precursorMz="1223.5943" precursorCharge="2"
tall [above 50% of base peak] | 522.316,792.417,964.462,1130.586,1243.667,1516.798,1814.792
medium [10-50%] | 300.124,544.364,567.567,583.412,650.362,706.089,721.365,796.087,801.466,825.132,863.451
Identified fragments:
y4: 522.316
y5: 650.362
y8: 1130.586
y9: 1243.667
y11: 1516.798
Candidates:
1. (-17.03)-QLMENPYAC(+57.02)LLFFWQPLHR | 0.90
Modified residues: cyclisation to pyroglutamate on the N-terminus and carbamidomethylation on C9
Error: -0.9 ppm
Matched intensity: 36%
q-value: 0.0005
Source protein: pyridoxal 5'-phosphate synthase (NEMVEDRAFT_v1g80869, A7RG83)
Position in protein: 82-100
Protein's organism: Nematostella vectensis
Measured neutral mass: 2445.174 Da
Stretches of unproven order: Q1-A8, C9-L10, F12-W14, P16-R19

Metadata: The sample comes from Nematostella vectensis. The proteins had been digested by trypsin. The instrument was Q Exactive. Fragment peaks have been charge-reduced to 1+ wherever their charge could be determined.